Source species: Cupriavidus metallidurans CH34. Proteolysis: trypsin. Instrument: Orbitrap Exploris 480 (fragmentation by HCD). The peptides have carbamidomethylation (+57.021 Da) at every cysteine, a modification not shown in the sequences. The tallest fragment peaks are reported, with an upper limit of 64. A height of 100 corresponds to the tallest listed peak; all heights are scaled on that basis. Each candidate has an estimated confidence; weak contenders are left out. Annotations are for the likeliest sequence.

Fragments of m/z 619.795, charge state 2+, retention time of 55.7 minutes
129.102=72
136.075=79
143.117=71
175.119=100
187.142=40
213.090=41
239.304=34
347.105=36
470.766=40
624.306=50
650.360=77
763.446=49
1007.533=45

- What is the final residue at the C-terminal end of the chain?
  The residue is arginine (R).

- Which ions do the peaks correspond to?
  y1 = 175.119, b3 = 347.105, y5 = 650.360, y6 = 763.446, y8 = 1007.533

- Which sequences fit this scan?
  ACDELFVTQR (99%)

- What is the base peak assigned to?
  m/z 175.119 is y1: the last residue (R), charge 1+.